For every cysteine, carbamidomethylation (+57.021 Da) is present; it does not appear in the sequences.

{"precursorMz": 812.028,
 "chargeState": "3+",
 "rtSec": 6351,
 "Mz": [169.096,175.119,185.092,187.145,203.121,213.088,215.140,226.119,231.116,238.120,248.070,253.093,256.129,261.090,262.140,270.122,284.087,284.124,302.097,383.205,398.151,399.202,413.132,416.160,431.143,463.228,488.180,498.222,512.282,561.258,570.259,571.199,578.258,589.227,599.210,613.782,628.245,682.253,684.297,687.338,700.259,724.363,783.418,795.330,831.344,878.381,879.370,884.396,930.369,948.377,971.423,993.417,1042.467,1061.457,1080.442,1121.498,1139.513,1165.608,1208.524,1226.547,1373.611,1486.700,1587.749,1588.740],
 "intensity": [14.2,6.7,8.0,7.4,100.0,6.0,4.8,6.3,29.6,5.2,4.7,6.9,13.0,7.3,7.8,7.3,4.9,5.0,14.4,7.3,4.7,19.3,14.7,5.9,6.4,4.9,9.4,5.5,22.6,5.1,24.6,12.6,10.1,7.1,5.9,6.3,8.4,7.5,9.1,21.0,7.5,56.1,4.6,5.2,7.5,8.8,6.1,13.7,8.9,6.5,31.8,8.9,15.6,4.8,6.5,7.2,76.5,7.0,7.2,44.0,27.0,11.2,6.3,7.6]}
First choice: VMEN[+0.9840]GEWTLFSPASCPDLHDK (high)
Mods: deamidation on N4 | Elemental formula: C106H156N26O36S2 | Monoisotopic mass: 2433.0617 Da | Bond coverage: 13 of 20 | Source protein: Ribonucleoside-diphosphate reductase (nrdA, Q1LIR6) | Protein's organism: Cupriavidus metallidurans | Measured neutral mass: 2433.062 Da
Ions assigned:
ion	m/z
a2	203.121
y10	1139.513
y6	724.363
y11	1226.547
y8	971.423
b2	231.116
y12	1373.611
y10++	570.259
y4	512.282
y3	399.202
y9	1042.467
int. EN[+0.9840]G	302.097
int. PA	169.096
y7	884.396
int. SPA	256.129
y13	1486.700
int. PDLHD	578.258
int. N[+0.9840]GEW	488.180
b8-H2O	930.369
int. SP	185.092
y2	262.140
y14 iso1	1588.740
int. TL-CO	187.145
int. ME	261.090
b10	1208.524
y10-H2O	1121.498
int. HD	253.093
b8	948.377
int. EN[+0.9840]GE	431.143
y14	1587.749
y11++	613.782
int. PD	213.088
int. PASC	416.160
int. SPA-H2O	238.120
y10-H2O++	561.258
int. PDLH	463.228
int. EN[+0.9840]G-H2O	284.087
int. TL	215.140
b9	1061.457
int. SC	248.070

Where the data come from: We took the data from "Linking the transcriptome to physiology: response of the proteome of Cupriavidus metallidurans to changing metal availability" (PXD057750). The sample was taken from Cupriavidus metallidurans CH34. Conditions of this sample: medium: Tris-buffered mineral salt medium with sodium gluconate. The proteins underwent trypsin digestion. MS instrument: Orbitrap Exploris 480 | fragmentation: HCD.